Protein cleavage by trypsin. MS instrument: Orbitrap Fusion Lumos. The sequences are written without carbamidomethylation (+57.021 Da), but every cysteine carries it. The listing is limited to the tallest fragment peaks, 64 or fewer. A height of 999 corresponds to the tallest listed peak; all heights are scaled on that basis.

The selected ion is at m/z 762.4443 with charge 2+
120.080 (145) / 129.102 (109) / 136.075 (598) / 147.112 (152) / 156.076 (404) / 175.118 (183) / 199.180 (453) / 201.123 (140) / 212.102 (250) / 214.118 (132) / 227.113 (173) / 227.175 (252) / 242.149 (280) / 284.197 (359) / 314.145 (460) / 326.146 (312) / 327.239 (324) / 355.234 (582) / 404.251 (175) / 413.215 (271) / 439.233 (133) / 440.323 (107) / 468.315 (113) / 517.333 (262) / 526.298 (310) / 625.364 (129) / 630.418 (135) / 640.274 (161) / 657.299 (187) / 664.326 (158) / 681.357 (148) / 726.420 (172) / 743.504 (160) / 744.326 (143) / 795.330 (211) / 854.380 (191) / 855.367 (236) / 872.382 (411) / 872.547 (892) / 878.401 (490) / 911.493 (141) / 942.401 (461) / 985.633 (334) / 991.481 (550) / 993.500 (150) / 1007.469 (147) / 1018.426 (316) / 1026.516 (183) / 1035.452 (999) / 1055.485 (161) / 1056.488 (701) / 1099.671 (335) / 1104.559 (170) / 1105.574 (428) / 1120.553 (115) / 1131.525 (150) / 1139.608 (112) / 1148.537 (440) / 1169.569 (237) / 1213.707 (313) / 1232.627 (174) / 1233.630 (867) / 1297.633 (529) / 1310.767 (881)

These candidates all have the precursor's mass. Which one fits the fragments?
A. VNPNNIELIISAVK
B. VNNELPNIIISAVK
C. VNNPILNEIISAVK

A
In terms of matched b and y ions, the counts are 11 for A, 7 for B and 7 for C.

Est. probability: 99%
Assigned peaks: y1-H2O 129.102, y1 147.112, b2 214.118, y4 404.251, y5 517.333, y6 630.418, y7 743.504, y8 872.547, y9 985.633, y10 1099.671, y11 1213.707, y12 1310.767